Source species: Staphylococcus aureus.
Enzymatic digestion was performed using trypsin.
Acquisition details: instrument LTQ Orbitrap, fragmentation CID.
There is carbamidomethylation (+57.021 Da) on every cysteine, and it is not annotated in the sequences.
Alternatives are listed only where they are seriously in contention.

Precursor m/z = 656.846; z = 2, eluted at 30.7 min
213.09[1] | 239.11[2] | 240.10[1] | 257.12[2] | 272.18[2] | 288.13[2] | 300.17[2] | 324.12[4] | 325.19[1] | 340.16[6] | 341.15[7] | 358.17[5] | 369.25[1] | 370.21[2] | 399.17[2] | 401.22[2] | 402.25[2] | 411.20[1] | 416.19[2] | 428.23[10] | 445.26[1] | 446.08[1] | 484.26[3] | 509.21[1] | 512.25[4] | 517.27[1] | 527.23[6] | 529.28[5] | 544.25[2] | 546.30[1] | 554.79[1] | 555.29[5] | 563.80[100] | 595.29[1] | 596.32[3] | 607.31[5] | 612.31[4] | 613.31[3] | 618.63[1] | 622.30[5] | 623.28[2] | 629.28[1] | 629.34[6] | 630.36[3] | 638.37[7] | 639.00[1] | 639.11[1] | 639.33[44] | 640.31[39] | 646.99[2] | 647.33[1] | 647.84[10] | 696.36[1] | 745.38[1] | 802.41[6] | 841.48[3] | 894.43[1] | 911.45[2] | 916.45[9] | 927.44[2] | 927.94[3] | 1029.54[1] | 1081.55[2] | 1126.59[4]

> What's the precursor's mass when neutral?
The value is 1311.677 Da, the product of (m/z − 1.00728) and 2.

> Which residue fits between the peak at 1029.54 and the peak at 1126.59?
The two peaks differ by 97.05; this matches proline (P), residue mass 97.05.

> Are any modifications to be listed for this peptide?
No modification to report.

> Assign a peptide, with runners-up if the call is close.
  VSPINGDLDGLGR - 0.99

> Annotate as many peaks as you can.
int. PIN (325.19) | y4 (402.25) | y5 (517.27) | y11-H2O²⁺ (554.79) | y11-NH3²⁺ (555.29) | y11²⁺ (563.80) | y12²⁺ (607.31) | y6 (630.36) | precursor-H2O²⁺ (647.84) | y7 (745.38) | y8 (802.41) | b9 (911.45) | y9 (916.45) | y10 (1029.54) | b11 (1081.55) | y11 (1126.59)

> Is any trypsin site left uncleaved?
Zero.

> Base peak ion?
The peak at m/z 563.80 comes from y11²⁺, that is, the last 11 residues (PINGDLDGLGR), charge 2+.